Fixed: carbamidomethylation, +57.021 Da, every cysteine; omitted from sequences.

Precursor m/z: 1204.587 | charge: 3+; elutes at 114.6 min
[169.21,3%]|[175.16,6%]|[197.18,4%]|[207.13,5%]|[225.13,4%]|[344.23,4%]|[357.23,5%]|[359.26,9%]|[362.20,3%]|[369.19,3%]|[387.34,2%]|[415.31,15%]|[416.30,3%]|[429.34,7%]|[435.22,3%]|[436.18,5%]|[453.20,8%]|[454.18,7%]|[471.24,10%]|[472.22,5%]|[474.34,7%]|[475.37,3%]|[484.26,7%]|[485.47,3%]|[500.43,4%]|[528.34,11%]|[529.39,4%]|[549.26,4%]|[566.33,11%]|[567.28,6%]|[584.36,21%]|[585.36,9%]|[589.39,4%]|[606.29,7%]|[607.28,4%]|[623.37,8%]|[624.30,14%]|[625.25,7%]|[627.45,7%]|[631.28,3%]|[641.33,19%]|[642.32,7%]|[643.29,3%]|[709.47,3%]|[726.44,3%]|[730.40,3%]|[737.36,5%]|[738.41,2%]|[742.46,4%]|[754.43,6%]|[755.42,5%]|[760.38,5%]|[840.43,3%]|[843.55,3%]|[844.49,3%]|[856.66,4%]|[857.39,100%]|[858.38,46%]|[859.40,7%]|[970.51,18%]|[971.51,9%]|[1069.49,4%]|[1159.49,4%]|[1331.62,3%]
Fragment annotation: 857.39 -> y8, 858.38 -> y8 M+1, 584.36 -> b5, 641.33 -> b6, 970.51 -> y9, 624.30 -> b6-NH3, 566.33 -> b5-H2O, 471.24 -> b4, 585.36 -> b5 M+1, 359.26 -> y3, 971.51 -> y9 M+1, 623.37 -> b6-H2O, 453.20 -> b4-H2O, 474.34 -> y4, 642.32 -> b6 M+1, 625.25 -> b6-NH3 M+1, 429.34 -> y8++, 175.16 -> y1, 754.43 -> b7, 737.36 -> b7-NH3, 357.23 -> b3, 760.38 -> y7, 589.39 -> y5, 742.46 -> y7-H2O, 225.13 -> b2-H2O, 840.43 -> y8-NH3, 726.44 -> a7, 475.37 -> y4 M+1, 738.41 -> b7-NH3 M+1
Possible peptides:
1. [Acetyl]-EANNLGIPVFAIVDTNSDPDGVDFVIPGNDDAIR	unlikely, 35%
Neutral mass: 3610.739 Da

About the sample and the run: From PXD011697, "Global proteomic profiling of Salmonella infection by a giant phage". Sample origin: Salmonella phage SPN3US. The study asks whether mass spectrometry can characterise the proteome of the giant Salmonella phage SPN3US during liquid infection of Salmonella Typhimurium. Cultures were infected with phage or mock-infected with buffer and sampled at several time points after infection. Whole-cell proteins were separated by SDS-PAGE and each lane was cut into slices for LC-MS/MS. Conditions of this sample: material: cells; medium: M9CA medium with glucose. The proteins underwent trypsin digestion. Measured on Orbitrap Fusion Lumos. Fragment m/z values are accurate only to about 0.5.